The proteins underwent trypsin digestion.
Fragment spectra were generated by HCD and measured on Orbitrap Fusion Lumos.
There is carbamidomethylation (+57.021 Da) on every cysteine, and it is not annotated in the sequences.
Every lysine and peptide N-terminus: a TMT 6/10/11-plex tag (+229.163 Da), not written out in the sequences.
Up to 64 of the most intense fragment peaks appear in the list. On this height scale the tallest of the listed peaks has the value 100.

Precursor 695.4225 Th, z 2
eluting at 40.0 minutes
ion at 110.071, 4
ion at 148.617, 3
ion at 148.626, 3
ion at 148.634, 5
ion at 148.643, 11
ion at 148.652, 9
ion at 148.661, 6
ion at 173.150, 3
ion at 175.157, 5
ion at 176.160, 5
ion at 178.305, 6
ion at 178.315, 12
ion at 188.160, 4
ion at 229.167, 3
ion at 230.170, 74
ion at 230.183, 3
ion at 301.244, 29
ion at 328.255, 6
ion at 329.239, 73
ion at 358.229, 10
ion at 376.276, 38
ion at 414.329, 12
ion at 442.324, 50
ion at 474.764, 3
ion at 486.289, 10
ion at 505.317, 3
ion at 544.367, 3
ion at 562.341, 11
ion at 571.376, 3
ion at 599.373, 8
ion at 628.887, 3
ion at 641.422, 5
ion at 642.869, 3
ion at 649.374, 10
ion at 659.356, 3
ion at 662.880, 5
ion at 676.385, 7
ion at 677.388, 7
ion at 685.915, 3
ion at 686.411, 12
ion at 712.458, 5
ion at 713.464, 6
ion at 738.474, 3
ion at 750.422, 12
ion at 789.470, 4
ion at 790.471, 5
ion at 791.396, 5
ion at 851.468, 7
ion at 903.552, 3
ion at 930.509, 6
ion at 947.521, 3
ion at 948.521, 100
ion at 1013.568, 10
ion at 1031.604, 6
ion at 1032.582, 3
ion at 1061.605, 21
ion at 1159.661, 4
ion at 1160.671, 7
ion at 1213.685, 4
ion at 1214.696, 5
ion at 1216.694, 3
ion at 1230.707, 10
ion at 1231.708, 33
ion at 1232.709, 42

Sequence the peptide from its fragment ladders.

Since the precursor at m/z 695.4225 has charge 2+, its neutral mass is 1388.830 Da.

The y series is read from the C-terminus and starts from water plus a proton (19.018):
y1 376.276: +357.258 = K(+229.16)
y2 505.317: +129.041 = E
y3 562.341: +57.024 = G
y4 649.374: +87.033 = S
y5 750.422: +101.048 = T
y6 851.468: +101.046 = T
y7 948.521: +97.053 = P
y8 1061.605: +113.084 = L/I
Taking the last y ion from MH+ leaves 328.23 = V with the terminal +229.16

b fragments, read from the N-terminus, starting with one proton (1.007):
b1 329.239: +328.232 = V with the terminal +229.16
b2 442.324: +113.085 = L/I

Sequence matched: VIPTTSGEK (theoretical mass 1388.828 Da). Telling L from I takes more than these masses.

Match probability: 99%
Marked peaks: {"cleaved tag": 230.170, "a1": 301.244, "b1": 329.239, "y1": 376.276, "a2": 414.329, "b2": 442.324, "y7++": 474.764, "y2": 505.317, "y3": 562.341, "y4": 649.374, "p-H2O++": 686.411, "y5": 750.422, "y6": 851.468, "y7-H2O": 930.509, "y7": 948.521, "y8": 1061.605}
Likely co-fragmented peptide: QQLLGQDK (2+), giving b2 486.289, b3 599.373, y4 676.385, b4 712.458, y5 789.470